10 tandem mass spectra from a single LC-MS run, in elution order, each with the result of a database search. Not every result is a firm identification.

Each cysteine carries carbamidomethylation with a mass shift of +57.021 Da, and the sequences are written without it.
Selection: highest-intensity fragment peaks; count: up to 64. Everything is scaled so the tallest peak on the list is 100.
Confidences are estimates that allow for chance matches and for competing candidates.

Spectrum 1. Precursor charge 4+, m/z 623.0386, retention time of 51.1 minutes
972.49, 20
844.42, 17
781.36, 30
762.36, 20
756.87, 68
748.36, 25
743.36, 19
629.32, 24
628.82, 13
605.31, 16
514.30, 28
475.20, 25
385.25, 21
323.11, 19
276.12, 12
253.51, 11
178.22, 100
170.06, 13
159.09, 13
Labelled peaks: 159.09 = W immonium, 385.25 = y3, 514.30 = y4, 629.32 = y5, 748.36 = y12-NH3²⁺, 756.87 = y12²⁺, 844.42 = y7, 972.49 = y8
Best candidate: WCDCK(+114.04)LPNSK(+114.04)QSQDEPLR 35%

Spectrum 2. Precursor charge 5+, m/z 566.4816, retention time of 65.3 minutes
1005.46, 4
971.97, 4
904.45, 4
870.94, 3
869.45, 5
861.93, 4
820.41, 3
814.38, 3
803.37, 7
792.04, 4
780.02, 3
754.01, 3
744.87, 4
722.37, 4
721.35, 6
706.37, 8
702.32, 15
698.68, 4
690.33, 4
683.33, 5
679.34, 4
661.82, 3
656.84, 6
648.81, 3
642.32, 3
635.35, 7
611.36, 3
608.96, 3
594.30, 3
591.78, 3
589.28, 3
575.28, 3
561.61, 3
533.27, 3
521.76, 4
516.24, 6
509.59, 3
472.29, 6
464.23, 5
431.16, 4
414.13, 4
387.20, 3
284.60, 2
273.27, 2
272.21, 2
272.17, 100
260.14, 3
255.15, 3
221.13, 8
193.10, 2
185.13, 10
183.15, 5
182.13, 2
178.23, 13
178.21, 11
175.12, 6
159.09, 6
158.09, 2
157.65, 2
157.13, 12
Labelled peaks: 157.13 = a2, 158.09 = y1-NH3, 159.09 = W immonium, 175.12 = y1, 185.13 = b2, 255.15 = y2-NH3, 272.17 = y2, 387.20 = y3, 431.16 = internal WED, 516.24 = y4, 642.32 = b16³⁺, 702.32 = y5, 803.37 = y6, 1005.46 = y8
Best candidate: IAPN(+0.98)GRPFFIDHNTK(+114.04)TTTWEDPR 70%; or IAPNGRPFFIDHN(+0.98)TK(+114.04)TTTWEDPR 15%
Source protein: E3 ubiquitin-protein ligase NEDD4-like (NEDD4L, Q96PU5)

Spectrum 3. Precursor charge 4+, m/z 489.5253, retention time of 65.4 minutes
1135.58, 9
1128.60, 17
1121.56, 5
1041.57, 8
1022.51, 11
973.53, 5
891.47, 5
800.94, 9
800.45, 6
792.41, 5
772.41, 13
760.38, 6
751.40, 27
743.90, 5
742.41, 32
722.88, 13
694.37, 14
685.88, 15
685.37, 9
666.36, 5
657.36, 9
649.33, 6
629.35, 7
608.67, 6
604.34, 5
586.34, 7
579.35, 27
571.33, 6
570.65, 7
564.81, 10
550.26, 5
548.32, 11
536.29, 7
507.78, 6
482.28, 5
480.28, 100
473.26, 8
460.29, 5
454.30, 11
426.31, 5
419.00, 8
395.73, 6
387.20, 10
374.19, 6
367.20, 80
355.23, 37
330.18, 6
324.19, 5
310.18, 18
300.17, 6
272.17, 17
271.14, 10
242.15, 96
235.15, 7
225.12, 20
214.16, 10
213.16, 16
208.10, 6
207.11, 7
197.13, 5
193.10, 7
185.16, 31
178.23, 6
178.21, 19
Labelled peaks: 185.16 = internal LV-CO, 213.16 = internal LV, 214.16 = a2, 225.12 = b2-NH3, 242.15 = b2, 272.17 = internal GK(+114.04)-CO, 300.17 = internal GK(+114.04), 310.18 = y2, 330.18 = internal K(+114.04)S, 355.23 = b3, 367.20 = y3, 374.19 = internal MK(+114.04), 387.20 = internal K(+114.04)SG, 426.31 = a4, 454.30 = b4, 473.26 = internal VMK(+114.04), 480.28 = y4, 564.81 = y9²⁺, 579.35 = y5, 586.34 = internal LVMK(+114.04), 685.88 = y10²⁺, 742.41 = y6, 751.40 = y11²⁺, 1041.57 = y8, 1128.60 = y9
Best candidate: LQLVMK(+114.04)SGK(+114.04)YVLGYK 90%
Monoisotopic mass: 1954.0710 Da | Source protein: Large ribosomal subunit protein eL30 (RPL30, P62888)

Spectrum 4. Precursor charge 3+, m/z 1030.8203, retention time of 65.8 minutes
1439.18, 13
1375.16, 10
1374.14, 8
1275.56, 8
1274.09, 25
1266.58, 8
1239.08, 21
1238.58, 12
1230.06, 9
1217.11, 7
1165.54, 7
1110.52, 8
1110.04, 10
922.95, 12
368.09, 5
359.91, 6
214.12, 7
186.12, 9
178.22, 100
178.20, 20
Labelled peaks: 186.12 = a2, 214.12 = b2, 922.95 = y16²⁺, 1110.04 = y19²⁺, 1165.54 = y20-NH3²⁺, 1230.06 = y21-NH3²⁺, 1238.58 = y21²⁺, 1239.08 = y21²⁺ M+1, 1274.09 = y22²⁺, 1374.14 = y24²⁺
Best candidate: NVESIAEQMENPDLK(+114.04)NVGSSTGEKNER selected as M+1 35%; or NVESIAEQMENPDLKNVGSSTGEK(+114.04)NER selected as M+1 25%

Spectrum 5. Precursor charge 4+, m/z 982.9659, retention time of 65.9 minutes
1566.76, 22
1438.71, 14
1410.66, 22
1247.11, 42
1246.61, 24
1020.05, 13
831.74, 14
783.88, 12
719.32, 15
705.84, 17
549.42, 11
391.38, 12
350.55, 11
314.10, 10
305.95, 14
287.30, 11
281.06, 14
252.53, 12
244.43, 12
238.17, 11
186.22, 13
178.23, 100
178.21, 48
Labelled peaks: 705.84 = y14²⁺, 719.32 = b13²⁺, 783.88 = y16²⁺, 1246.61 = y25²⁺, 1247.11 = y25²⁺ M+1, 1410.66 = y14, 1566.76 = y16
Best candidate: AGDSEQTLQNHQQPN(+0.98)GGEPFLIGVSGGTASGK(+114.04)SSVCAK 55%

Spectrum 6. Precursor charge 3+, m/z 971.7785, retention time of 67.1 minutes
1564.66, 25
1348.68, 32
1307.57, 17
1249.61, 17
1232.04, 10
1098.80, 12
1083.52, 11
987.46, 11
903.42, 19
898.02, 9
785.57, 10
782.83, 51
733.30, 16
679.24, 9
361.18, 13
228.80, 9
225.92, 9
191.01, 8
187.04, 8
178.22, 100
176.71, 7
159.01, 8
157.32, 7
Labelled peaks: 361.18 = y3, 733.30 = y6, 782.83 = y14²⁺, 903.42 = y8, 1249.61 = b11, 1307.57 = y12, 1348.68 = b12, 1564.66 = y14
Best candidate: K(+114.04)FLVTSATN(+0.98)GDVPCSDTTGIQEDADR selected as M+1 60%

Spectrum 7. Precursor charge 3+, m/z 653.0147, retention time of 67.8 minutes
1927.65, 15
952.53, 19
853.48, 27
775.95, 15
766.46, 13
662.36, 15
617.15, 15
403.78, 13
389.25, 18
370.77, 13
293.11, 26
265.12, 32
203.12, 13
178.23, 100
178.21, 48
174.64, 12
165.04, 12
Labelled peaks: 265.12 = a2, 293.11 = b2, 389.25 = y2, 662.36 = y9²⁺, 766.46 = y5, 853.48 = y6, 952.53 = y7
Best candidate: YEEIVK(+114.04)EVSTYIK(+114.04)K 35%; or YEEIVK(+114.04)EVSTYIKK(+114.04) 5%

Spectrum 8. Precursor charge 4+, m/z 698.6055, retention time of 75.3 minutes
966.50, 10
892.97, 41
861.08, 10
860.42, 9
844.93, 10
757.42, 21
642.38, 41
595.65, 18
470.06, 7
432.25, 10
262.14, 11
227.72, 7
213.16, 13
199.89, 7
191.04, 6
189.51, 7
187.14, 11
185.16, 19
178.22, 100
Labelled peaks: 185.16 = a2, 213.16 = b2, 262.14 = y2, 432.25 = y4, 595.65 = y15³⁺, 642.38 = y6, 757.42 = y7, 860.42 = b6, 892.97 = y15²⁺, 966.50 = y16²⁺
Best candidate: VLM(+15.99)EK(+114.04)EFPGFLENQK(+114.04)DPLAVDK 40%

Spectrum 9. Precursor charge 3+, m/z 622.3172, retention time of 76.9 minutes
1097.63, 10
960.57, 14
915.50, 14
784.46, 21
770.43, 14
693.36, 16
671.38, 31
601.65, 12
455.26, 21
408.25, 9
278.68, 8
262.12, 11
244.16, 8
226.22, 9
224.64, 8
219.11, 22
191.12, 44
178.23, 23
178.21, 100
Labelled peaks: 191.12 = a2, 219.11 = b2, 244.16 = y2, 671.38 = y5, 693.36 = y12²⁺, 784.46 = y6, 915.50 = y7
Best candidate: AFNFGN(+0.98)GLQMLGQK(+114.04)PK 70%; or AFN(+0.98)FGNGLQMLGQK(+114.04)PK 10%

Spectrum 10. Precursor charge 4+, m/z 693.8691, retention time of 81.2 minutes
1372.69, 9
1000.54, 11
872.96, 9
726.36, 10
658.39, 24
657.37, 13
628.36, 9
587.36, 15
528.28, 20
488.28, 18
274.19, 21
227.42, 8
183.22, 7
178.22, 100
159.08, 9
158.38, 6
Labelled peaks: 159.08 = b2, 274.19 = y2, 488.28 = y4, 587.36 = y5, 657.37 = y11²⁺, 658.39 = y6, 872.96 = y15-NH3²⁺, 1000.54 = y9
Best candidate: SAPELK(+114.04)TGISDVFAK(+114.04)NDLAVVDVR 35%

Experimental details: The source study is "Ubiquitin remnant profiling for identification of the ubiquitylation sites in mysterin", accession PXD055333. Taxonomy: Homo sapiens. Sample details: strain: HEK293T; material: cells; extract: K-ε-GG ubiquitin remnant peptide enrichment. The sample was digested using trypsin. Spectra from Orbitrap Fusion Lumos, fragmentation method HCD.